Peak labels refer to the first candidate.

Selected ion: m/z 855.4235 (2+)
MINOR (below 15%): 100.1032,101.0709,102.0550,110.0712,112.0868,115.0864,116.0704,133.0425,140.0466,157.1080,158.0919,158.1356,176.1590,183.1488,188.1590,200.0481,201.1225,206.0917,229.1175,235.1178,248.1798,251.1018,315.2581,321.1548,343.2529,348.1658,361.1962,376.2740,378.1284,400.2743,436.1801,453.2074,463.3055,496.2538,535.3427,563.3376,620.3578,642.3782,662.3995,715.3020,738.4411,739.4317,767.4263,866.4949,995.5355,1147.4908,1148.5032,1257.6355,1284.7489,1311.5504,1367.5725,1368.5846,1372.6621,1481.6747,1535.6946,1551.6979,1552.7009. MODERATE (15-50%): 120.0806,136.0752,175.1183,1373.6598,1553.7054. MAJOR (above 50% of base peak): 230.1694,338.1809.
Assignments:
m/z 102.0550: imm(E)
m/z 112.0868: imm(R-NH3)
m/z 120.0806: imm(F)
m/z 136.0752: imm(Y)
m/z 157.1080: y1-H2O
m/z 158.0919: y1-NH3
m/z 175.1183: y1
m/z 201.1225: internal VE-CO
m/z 229.1175: internal VE
m/z 230.1694: tag ion
m/z 315.2581: a1
m/z 321.1548: y2-NH3
m/z 338.1809: y2
m/z 343.2529: b1
m/z 378.1284: internal FDD
m/z 400.2743: b2
m/z 436.1801: y3-NH3
m/z 453.2074: y3
m/z 535.3427: a3
m/z 563.3376: b3
m/z 620.3578: b4
m/z 715.3020: y5
m/z 739.4317: a5
m/z 767.4263: b5
m/z 866.4949: b6
m/z 995.5355: b7
m/z 1147.4908: y9
m/z 1257.6355: b9
m/z 1372.6621: b10
Plausible peptides:
1. (+229.16)-LGYGFVEFDDYR	99%
Calculated monoisotopic mass: 1708.8300 Da
Precursor error: +1.4 ppm
Explained intensity: 68%
Cleavages seen: 10 of 11
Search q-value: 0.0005
Taxon: Nematostella vectensis
Precursor neutral mass: 1708.832 Da
Order taken from the database: F8-D9

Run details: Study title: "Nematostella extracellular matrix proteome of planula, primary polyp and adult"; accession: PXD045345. Sample species: Nematostella vectensis. Recorded for this sample: material: decellularized mesoglea (extracellular matrix). The proteins underwent trypsin digestion. Instrument for these spectra: Q Exactive.